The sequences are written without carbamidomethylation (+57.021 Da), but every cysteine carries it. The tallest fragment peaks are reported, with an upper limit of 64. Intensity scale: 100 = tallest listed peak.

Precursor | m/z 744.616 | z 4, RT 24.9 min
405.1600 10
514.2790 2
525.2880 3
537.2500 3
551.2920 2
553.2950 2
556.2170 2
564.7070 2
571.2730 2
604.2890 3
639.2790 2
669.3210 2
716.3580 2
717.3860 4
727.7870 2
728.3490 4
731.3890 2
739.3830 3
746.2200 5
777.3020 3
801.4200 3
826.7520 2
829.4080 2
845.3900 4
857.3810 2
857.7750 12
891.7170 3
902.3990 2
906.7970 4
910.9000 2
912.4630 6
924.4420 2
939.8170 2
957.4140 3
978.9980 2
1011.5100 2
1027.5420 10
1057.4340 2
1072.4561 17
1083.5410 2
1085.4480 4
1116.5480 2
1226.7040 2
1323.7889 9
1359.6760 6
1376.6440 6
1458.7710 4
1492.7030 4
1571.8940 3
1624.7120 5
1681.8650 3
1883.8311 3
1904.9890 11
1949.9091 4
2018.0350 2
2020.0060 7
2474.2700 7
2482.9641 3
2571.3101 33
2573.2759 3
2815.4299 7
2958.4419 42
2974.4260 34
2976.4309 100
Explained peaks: 553.2950 is y4 | 716.3580 is y5 | 1027.5420 is y8 | 514.2790 is y8++ | 2474.2700 is y21 | 2571.3101 is y22 | 857.7750 is y22+++ | 1359.6760 is y23++ | 906.7970 is y23+++ | 2815.4299 is y24 | 405.1600 is b3 | 957.4140 is b8 | 1072.4561 is b9 | 910.9000 is b16++ | 1681.8650 is y14-H2O | 902.3990 is b16-NH3++
Matches:
1. CPFPSRPDN[Deamidated]GFVNYPAKPTLYYKDK [35%]
Observed mass: 2974.435 Da

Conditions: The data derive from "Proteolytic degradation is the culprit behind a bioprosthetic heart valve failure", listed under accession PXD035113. Sample from Homo sapiens. The protein sample was treated with trypsin for digestion. The mass spectrometer was maXis.